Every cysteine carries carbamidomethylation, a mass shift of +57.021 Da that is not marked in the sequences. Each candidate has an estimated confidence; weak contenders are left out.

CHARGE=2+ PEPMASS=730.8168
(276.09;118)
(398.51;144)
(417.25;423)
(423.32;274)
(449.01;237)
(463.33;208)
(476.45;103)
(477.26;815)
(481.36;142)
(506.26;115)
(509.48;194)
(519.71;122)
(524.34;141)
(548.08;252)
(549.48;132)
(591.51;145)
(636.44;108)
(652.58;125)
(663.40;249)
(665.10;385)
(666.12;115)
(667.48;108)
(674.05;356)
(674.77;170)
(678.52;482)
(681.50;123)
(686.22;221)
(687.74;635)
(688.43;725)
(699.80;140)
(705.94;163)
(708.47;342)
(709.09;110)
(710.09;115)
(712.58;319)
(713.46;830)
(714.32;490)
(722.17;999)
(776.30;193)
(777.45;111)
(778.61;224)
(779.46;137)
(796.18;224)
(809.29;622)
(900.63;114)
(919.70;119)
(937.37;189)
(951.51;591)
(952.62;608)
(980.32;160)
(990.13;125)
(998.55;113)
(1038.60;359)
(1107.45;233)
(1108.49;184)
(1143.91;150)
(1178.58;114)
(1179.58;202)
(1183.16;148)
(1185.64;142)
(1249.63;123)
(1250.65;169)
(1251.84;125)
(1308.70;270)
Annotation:
463.33 → y3
591.51 → y4
678.52 → y5
1038.60 → y8
1185.64 → y9
276.09 → b2
423.32 → b3
524.34 → b4
998.55 → b8
1308.70 → b10
506.26 → b4-H2O
722.17 → prec-H2O++
Ranking:
* CDFTQMSQYFK(+6.02) - almost certain, 99%
Mods: a heavy SILAC label on K11
Chemical formula: C58[13C]6H91N15O20S2
Mass error: -1.2 ppm
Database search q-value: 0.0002
From protein: DNA topoisomerase 1 (Top1, Q04750)
Protein's organism: Mus musculus
Measured neutral mass: 1459.619 Da
Order not fixed by the main ion series: C1-D2, Q5-M6, Y9-F10

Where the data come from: Taxon: Mus musculus. The sample: strain: TtT/GF; material: cultured cells; silac mix: vehicle (light) and TGFβ (heavy); fraction: fraction 7. Proteins were cut into peptides with trypsin. What were the spectra measured on? LTQ Orbitrap. MS2 resolution: low (0.5 m/z tolerance).